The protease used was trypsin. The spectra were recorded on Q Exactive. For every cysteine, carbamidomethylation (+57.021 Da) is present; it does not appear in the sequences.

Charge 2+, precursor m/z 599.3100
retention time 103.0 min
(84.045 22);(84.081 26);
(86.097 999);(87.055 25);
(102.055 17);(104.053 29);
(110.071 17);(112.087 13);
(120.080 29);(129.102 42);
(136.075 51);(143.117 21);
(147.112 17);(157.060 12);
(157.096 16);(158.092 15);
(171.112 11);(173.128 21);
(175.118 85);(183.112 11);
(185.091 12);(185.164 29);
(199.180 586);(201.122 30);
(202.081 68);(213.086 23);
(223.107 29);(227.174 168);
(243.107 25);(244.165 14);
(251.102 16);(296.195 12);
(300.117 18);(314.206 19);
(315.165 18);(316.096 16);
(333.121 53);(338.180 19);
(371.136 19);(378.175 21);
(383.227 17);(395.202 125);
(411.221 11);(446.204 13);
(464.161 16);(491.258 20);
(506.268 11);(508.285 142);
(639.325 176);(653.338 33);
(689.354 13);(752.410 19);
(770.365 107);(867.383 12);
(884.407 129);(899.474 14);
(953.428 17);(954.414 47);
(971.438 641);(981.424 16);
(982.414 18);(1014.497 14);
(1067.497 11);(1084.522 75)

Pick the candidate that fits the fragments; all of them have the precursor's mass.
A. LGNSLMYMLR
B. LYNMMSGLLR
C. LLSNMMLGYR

Answer C: LLSNMMLGYR. Matched b and y ion counts: 3 for A, 2 for B and 11 for C.

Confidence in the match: near certain
Assigned peaks:
175.118	y1
338.180	y2
395.202	y3
508.285	y4
639.325	y5
770.365	y6
884.407	y7
971.438	y8
1084.522	y9
227.174	b2
314.206	b3
158.092	y1-NH3
378.175	y3-NH3
491.258	y4-NH3
867.383	y7-NH3
953.428	y8-H2O
954.414	y8-NH3
1067.497	y9-NH3
296.195	b3-H2O
411.221	b4-NH3
199.180	a2
143.117	internal LG-CO
171.112	internal LG
173.128	internal LS-CO
183.112	internal LS-H2O
201.122	internal LS
202.081	internal SN
315.165	internal LSN
333.121	internal SNM
446.204	internal LSNM
464.161	internal SNMM
86.097	immonium L/I
87.055	immonium N
104.053	immonium M
112.087	immonium R-NH3
136.075	immonium Y
Looks chimeric with: SPDFVFYAPR (2+, m/z 599.80): b2 185.091, b3 300.117, y4 506.268, y5 653.338, y6 752.410, y7 899.474, y8 1014.497